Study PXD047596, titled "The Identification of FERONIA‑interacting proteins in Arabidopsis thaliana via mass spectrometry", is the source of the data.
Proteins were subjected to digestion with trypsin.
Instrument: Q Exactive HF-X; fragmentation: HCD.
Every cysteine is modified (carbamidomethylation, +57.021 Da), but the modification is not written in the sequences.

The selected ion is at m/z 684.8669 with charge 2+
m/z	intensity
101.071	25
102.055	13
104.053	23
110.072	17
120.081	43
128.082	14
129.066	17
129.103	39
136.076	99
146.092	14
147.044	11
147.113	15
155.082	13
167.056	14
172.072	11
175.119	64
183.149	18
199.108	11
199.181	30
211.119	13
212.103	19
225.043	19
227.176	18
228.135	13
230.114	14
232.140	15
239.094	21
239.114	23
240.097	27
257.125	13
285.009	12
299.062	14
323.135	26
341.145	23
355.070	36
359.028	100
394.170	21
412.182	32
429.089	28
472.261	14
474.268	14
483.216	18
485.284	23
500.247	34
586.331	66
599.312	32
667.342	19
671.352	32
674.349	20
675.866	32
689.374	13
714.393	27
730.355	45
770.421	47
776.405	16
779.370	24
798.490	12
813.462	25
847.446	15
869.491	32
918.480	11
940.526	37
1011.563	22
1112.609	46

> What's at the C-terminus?
Arginine, written R.

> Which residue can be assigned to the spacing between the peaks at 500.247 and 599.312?
With a residue mass of 99.068, valine (V) matches the gap of 99.065.

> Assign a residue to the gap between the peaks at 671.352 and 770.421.
The spacing of 99.069 matches valine (V), whose residue mass is 99.068.

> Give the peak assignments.
175.12 [y1+ +R] | 671.35 [y5+] | 770.42 [y6+ +V] | 869.49 [y7+ +V] | 940.53 [y8+ +A] | 1011.56 [y9+ +A] | 1112.61 [y10+ +T] | 257.13 [b2+ +QQ] | 500.25 [b5+ +TAA] | 599.31 [b6+ +V] | 239.11 [b2-H2O+] | 240.10 [b2-NH3+] | 341.15 [b3-NH3+] | 412.18 [b4-NH3+] | 483.22 [b5-NH3+] | 101.07 [a1+] | 675.87 [prec-H2O++] | 120.08 [immonium F]

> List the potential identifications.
{"QQTAAVVFFTTR": 0.99}